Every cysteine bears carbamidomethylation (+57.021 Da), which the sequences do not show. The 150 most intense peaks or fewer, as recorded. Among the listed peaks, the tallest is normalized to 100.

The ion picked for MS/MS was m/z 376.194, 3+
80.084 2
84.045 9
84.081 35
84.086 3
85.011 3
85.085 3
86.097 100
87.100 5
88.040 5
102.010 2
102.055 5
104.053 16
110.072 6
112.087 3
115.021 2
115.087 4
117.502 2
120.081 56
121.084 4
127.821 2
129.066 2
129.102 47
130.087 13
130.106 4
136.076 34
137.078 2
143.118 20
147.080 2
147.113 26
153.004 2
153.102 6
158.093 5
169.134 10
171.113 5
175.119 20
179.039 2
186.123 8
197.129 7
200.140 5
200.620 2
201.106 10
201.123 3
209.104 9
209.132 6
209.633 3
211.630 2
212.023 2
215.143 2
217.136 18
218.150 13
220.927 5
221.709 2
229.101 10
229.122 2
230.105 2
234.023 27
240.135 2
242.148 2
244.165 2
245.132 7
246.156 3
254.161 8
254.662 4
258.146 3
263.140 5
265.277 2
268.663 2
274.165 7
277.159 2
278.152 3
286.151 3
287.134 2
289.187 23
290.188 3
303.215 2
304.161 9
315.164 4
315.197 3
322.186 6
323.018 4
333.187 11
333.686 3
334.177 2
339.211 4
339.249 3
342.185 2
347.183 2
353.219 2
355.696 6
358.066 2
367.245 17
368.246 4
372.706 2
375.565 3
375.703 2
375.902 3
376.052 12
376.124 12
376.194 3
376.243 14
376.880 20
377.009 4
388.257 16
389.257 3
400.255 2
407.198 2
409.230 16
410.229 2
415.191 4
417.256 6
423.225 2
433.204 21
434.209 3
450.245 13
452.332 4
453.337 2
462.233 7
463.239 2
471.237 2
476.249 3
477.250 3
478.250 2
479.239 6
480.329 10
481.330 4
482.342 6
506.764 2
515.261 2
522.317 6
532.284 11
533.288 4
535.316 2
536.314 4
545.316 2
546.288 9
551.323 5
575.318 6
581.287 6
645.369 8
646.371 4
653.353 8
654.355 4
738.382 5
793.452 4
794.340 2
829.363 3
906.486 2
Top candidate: AHLQMLEER
Assignment confidence: firm
Mods: none
Source protein: Threonine--tRNA ligase (thrS, P67584)
Taxon: Staphylococcus aureus
Fragment matches: 84.045 = imm. E-H2O, 86.097 = imm. L/I, 87.100 = imm. L/I isotope, 102.055 = imm. E, 104.053 = imm. M, 110.072 = imm. H, 112.087 = imm. R-NH3, 158.093 = y1-NH3, 175.119 = y1, 209.104 = b2, 286.151 = y2-H2O, 287.134 = y2-NH3, 304.161 = y2, 322.186 = b3, 376.194 = p+++, 415.191 = y3-H2O, 433.204 = y3, 434.209 = y3 isotope, 450.245 = b4, 546.288 = y4, 581.287 = b5
Probably co-isolated: FGKEIYVAAK, charge 3, m/z 375.88; its peaks: 147.113 = y1, 218.150 = y2, 289.187 = y3, 388.257 = y4, 462.233 = b4, 551.323 = y5, 575.318 = b5, 738.382 = b6

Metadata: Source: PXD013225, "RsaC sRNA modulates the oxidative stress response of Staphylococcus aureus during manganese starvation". Sample species: Staphylococcus aureus. The sample: material: cytoplasmic proteins; method: label-free nanoLC-MS/MS. The proteins underwent trypsin digestion.